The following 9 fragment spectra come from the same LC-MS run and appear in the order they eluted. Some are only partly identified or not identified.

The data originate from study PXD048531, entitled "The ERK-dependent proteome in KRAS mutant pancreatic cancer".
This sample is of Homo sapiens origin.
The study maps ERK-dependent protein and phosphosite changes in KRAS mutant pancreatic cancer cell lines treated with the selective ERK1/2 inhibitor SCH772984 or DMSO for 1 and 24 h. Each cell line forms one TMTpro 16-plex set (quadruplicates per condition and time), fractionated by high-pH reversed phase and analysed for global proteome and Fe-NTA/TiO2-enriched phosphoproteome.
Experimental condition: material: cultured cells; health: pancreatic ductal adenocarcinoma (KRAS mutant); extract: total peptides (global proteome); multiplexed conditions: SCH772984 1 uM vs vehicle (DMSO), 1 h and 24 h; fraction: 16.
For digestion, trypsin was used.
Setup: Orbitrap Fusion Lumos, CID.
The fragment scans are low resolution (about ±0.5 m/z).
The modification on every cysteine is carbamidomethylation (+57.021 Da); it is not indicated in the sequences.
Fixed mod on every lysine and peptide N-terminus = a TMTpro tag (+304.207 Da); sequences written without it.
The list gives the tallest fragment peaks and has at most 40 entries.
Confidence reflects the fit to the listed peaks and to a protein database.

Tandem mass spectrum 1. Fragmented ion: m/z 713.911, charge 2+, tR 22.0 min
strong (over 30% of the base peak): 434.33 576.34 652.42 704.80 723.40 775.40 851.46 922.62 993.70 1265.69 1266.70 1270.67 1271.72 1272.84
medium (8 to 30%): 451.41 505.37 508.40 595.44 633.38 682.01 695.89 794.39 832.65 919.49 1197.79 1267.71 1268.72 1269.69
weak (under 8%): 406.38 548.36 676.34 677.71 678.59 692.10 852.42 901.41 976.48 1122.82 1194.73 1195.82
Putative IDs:
1) EAAGAAGSGK (0.99)
Molecular formula: C48[13C]14H105N13[15N]4O20
What each peak is:
406.38	a1
434.33	b1
451.41	y1
505.37	b2
508.40	y2
548.36	a3
576.34	b3
595.44	y3
633.38	b4
652.42	y4
704.80	precursor-H2O^2+
723.40	y5
775.40	b6
794.39	y6
832.65	b7
851.46	y7
852.42	y7 M+1
901.41	b8-H2O
919.49	b8
922.62	y8
976.48	b9
993.70	y9

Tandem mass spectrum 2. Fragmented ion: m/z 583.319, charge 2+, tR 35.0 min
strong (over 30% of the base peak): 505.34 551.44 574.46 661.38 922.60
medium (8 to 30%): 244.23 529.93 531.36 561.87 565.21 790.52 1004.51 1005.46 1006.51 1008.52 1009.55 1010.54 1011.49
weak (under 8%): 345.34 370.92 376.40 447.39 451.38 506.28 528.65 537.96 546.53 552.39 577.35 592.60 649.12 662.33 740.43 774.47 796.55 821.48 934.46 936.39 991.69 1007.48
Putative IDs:
1) AAVDLCGR (0.99)
Molecular formula: C42[13C]7H85N13[15N]2O15S
What each peak is:
376.40	b1
447.39	b2
505.34	y4
506.28	y4 M+1
546.53	b3
574.46	precursor-H2O^2+
661.38	b4
662.33	b4 M+1
774.47	b5
790.52	y7
934.46	b6
991.69	b7

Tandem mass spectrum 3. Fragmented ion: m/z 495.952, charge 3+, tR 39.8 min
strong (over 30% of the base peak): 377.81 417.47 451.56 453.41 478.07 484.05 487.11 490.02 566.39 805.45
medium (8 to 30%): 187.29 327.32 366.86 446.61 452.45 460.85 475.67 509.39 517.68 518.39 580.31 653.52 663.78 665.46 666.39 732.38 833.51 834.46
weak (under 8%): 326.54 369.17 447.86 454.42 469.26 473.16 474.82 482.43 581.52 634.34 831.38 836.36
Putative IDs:
1) VGGDVTSDK (0.75)
2) VPCATAMK (0.20)
The fragments do not clearly separate these candidates.
What each peak is (best match):
327.32	y3^2+
366.86	b5^2+
377.81	y4^2+
417.47	b6^2+
451.56	y1
452.45	y1 M+1
460.85	b7^2+
490.02	precursor-H2O^3+
509.39	b8-H2O^2+
518.39	b3 or b8^2+
566.39	y2
653.52	y3
732.38	b5
833.51	b6

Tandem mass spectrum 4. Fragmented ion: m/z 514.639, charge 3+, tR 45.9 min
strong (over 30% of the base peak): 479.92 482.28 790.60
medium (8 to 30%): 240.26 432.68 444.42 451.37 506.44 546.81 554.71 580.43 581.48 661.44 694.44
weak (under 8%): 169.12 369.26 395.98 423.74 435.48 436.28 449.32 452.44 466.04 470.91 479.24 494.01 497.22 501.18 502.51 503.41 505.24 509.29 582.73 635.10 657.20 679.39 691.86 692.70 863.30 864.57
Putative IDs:
1) SVTSSPVEK (0.90)
Molecular formula: C55[13C]14H118N12[15N]4O22
What each peak is:
432.68	y5^2+ or b6^2+
451.37	y1
452.44	y1 M+1
580.43	y2
661.44	y3-H2O or b4-H2O

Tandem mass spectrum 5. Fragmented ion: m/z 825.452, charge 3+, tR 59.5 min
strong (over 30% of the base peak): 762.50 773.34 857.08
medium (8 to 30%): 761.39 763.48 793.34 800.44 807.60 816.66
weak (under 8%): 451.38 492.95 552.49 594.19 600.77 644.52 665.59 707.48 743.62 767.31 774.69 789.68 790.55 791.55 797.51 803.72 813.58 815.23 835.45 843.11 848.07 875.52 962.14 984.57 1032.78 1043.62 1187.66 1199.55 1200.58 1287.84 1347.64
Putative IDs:
1) QEGHLDSESPTNIPLTK (0.99)
Molecular formula: C95[13C]14H178N24[15N]4O36
What each peak is:
451.38	y1
492.95	b6^2+
552.49	y2
600.77	b8^2+
644.52	b9^2+
743.62	b11^2+
762.50	y4
763.48	y4 M+1
791.55	b12-H2O^2+
800.44	b12^2+
848.07	b13-H2O^2+
857.08	b13^2+
875.52	y5
962.14	b15^2+
984.57	b6
1043.62	a7
1187.66	y8
1200.58	b8
1287.84	b9

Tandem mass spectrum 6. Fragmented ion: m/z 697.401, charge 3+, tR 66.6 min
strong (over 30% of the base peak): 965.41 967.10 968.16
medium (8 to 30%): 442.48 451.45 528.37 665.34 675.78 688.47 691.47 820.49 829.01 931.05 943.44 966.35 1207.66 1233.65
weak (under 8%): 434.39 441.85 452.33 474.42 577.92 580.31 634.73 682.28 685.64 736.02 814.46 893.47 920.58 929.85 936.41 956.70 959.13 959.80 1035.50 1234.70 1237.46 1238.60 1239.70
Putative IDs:
1) EWAMNVGDKK (0.99)
Molecular formula: C75[13C]21H155N17[15N]6O25S
What each peak is:
442.48	y2^2+
451.45	y1
528.37	y4^2+
577.92	y5^2+
691.47	b3
736.02	y8^2+
820.49	b9^2+
829.01	y9^2+
936.41	b5
1035.50	b6
1207.66	b8

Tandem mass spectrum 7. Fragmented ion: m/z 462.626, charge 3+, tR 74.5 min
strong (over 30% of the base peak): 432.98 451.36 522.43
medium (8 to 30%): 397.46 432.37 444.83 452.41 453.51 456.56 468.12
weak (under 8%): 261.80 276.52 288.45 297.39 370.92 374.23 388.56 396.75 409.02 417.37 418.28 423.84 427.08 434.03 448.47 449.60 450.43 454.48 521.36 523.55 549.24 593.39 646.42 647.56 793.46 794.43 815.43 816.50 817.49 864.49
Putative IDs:
1) VIEFAAK (0.90)
Molecular formula: C53[13C]14H110N10[15N]4O16
What each peak is:
261.80	y2^2+
297.39	y3^2+
370.92	y4^2+
397.46	b4^2+
423.84	b5-H2O^2+
432.98	b5^2+
451.36	y1
452.41	y1 M+1
456.56	precursor-H2O^3+
468.12	b6^2+
522.43	y2
523.55	y2 M+1
646.42	b3
647.56	b3 M+1
793.46	b4
794.43	b4 M+1

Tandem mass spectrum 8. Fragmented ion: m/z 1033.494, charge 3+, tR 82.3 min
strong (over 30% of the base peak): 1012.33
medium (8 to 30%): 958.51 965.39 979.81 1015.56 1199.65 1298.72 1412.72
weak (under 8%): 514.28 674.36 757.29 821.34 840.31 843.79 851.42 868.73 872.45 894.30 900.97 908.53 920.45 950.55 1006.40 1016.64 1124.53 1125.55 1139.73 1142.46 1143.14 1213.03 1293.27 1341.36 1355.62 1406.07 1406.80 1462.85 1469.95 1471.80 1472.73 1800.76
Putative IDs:
1) ICCIGAGYVGGPTCSVIAHM[Oxidation]CPEIR (0.99)
Molecular formula: C124[13C]7H213N35[15N]2O39S5
What each peak is:
514.28	y4
674.36	y5
821.34	y6
843.79	y14^2+
851.42	b4
872.45	y15^2+
900.97	y16^2+
908.53	b5
920.45	b15-H2O^2+
950.55	y17^2+
958.51	y7
1012.33	y8-NH3
1139.73	b19^2+
1142.46	y9
1199.65	b8
1213.03	b20^2+
1293.27	b21^2+
1298.72	b9
1341.36	y24^2+
1355.62	b10
1406.07	b23^2+
1412.72	b11
1462.85	b24^2+
1800.76	y16

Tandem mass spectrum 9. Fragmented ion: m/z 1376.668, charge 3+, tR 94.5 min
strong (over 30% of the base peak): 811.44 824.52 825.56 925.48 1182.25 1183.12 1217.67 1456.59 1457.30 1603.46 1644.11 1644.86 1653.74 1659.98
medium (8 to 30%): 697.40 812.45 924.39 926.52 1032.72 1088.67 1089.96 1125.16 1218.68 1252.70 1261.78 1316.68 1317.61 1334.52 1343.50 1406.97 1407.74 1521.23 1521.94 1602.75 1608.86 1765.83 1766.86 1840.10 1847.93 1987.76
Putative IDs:
1) AHIANPSGASTECFVTDNADGTYQVEYTPFEK (0.90)
Molecular formula: C169[13C]14H273N41[15N]4O61S
What each peak is:
697.40	b4
811.44	b5
812.45	b5 M+1
824.52	y4
825.56	y4 M+1
924.39	b15^2+
925.48	y5
926.52	y5 M+1
1088.67	y6
1182.25	b20^2+
1217.67	y7
1218.68	y7 M+1
1316.68	y8
1406.97	b24^2+
1456.59	b25^2+
1765.83	y12